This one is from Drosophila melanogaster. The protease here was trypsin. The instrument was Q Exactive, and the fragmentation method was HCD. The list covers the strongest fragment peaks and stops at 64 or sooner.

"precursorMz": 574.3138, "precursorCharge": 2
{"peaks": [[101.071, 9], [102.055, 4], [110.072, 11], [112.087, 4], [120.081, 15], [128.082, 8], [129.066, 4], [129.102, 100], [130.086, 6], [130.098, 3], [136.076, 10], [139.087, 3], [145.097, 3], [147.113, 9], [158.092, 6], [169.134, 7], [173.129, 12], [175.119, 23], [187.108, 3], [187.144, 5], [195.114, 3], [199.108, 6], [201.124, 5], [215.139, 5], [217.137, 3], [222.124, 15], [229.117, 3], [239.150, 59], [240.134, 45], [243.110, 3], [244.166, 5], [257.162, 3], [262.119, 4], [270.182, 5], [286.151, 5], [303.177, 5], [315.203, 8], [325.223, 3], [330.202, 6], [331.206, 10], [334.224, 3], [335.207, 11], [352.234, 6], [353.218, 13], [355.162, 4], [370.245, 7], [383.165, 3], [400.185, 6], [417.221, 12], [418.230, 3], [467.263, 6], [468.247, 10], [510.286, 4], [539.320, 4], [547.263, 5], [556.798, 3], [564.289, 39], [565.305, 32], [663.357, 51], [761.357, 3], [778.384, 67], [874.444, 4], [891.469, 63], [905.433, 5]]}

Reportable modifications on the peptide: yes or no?
Nope.

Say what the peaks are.
175.12: y1, 303.18: y2, 417.22: y3, 564.29: y4, 663.36: y5, 778.38: y6, 891.47: y7, 510.29: y8^2, 257.16: b2, 370.25: b3, 158.09: y1-NH3, 286.15: y2-NH3, 547.26: y4-NH3, 761.36: y6-NH3, 874.44: y7-NH3, 239.15: b2-H2O, 240.13: b2-NH3, 352.23: b3-H2O, 353.22: b3-NH3, 467.26: b4-H2O, 468.25: b4-NH3, 101.07: a1, 565.31: p-H2O^2, 201.12: int. ID-CO, 229.12: int. ID, 243.11: int. NQ, 262.12: int. FN, 112.09: imm R-NH3, 120.08: imm F

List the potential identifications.
* QKIDVFNQR (near certain, 99%)